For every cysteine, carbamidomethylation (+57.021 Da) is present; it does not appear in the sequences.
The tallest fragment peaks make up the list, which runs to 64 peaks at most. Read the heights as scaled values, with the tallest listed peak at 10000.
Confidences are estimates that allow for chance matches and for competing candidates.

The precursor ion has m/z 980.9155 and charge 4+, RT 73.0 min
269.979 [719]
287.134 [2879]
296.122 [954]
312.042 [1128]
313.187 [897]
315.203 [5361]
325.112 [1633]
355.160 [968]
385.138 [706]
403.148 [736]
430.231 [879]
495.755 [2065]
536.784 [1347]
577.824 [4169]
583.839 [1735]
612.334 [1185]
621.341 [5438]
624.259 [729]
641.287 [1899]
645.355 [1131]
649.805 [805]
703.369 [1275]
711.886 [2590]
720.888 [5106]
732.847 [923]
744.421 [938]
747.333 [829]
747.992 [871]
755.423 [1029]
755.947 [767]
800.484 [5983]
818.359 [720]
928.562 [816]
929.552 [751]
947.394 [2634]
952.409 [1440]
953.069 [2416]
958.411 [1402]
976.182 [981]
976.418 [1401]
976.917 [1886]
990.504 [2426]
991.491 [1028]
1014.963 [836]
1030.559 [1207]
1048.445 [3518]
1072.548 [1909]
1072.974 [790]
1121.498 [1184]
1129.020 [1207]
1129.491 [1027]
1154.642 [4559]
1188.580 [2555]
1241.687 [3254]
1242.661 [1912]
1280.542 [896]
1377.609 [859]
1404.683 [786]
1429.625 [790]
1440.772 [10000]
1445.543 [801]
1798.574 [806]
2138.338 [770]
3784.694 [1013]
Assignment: DASEASKEETPSEN[+0.9840]GM[+15.9949]NN[+0.9840]GDHEVASEDGPSSVSKDPAK (doubtful); or DASEASKEETPSENGM[+15.9949]N[+0.9840]N[+0.9840]GDHEVASEDGPSSVSKDPAK (doubtful); or DASEASKEETPSEN[+0.9840]GM[+15.9949]N[+0.9840]NGDHEVASEDGPSSVSKDPAK (doubtful); or DASEASKEETPSENGMN[+0.9840]N[+0.9840]GDH[+15.9949]EVASEDGPSSVSKDPAK (doubtful)
The peaks do not settle the modification site.
Fragment matches, taking the likeliest candidate: [(315.203, "y3"), (430.231, "y4"), (645.355, "y6"), (744.421, "y7"), (1072.548, "y11"), (536.784, "y11²⁺"), (1280.542, "y25²⁺"), (958.411, "y28³⁺"), (403.148, "b4"), (818.359, "b8"), (947.394, "b9"), (1048.445, "b10"), (649.805, "y13-H2O²⁺"), (385.138, "b4-H2O"), (976.418, "precursor-H2O⁴⁺")]

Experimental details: The proteins had been digested by trypsin. Measurements were performed with Q Exactive as the instrument.